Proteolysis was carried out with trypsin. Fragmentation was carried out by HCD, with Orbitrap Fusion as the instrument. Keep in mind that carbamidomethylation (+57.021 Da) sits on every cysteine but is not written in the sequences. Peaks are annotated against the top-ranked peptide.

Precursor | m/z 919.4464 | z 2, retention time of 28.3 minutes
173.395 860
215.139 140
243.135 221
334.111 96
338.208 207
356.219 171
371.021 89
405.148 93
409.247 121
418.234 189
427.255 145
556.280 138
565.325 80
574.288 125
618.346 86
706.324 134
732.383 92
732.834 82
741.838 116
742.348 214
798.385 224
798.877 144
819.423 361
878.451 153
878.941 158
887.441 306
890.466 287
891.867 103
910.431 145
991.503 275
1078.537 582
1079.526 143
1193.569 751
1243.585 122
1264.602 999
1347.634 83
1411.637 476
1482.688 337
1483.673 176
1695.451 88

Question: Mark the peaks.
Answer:
215.139,a2
243.135,b2
338.208,b3-H2O
356.219,b3
405.148,AM(+15.99)AD internal
409.247,b4-H2O
418.234,y4
427.255,b4
556.280,b5-H2O
574.288,b5
618.346,y6
706.324,y14^2
732.383,y7
732.834,y15-H2O^2
741.838,y15^2
742.348,b7-H2O
798.385,y16^2
819.423,y8
890.466,y9
910.431,prec-H2O^2
991.503,y10
1078.537,y11
1193.569,y12
1264.602,y13
1347.634,y14-CH4SO
1411.637,y14
1482.688,y15

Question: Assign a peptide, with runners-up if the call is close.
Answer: {"EILAM(+15.99)ADSTASNTVEAAK": "confident"}

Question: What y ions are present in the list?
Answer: y4, y6, y7, y8, y9, y10, y11, y12, y13, y14, y15 and y16.